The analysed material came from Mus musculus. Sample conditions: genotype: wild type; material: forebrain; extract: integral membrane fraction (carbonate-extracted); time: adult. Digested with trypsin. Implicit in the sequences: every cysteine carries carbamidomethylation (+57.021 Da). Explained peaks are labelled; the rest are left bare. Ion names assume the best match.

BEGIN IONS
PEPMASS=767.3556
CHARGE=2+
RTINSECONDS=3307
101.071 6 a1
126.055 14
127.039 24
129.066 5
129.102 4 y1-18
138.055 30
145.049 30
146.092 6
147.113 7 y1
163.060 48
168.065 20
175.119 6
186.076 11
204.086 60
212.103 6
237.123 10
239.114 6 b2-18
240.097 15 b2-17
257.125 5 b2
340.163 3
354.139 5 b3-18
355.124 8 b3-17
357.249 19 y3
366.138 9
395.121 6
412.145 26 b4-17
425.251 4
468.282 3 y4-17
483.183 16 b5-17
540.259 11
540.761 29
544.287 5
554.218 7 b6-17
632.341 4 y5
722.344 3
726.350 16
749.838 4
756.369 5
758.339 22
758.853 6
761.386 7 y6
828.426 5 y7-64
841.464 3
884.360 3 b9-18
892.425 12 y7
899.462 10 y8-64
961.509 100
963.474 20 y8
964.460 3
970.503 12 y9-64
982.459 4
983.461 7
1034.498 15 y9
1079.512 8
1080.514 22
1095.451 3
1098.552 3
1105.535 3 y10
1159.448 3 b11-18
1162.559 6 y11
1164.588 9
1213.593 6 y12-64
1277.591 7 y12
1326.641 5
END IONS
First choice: QQDGAAAMEM[Oxidation]QPLK
Estimated confidence: 0.99
Mods: oxidation on M10
Elemental formula: C62H104N18O23S2
Calculated mass: 1532.6963 Da
Mass error: +0.2 ppm
Bonds covered: 10 of 13
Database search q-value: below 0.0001
From protein: Plasma membrane calcium-transporting ATPase 2 (Atp2b2, Q9R0K7)
Protein positions: 305-318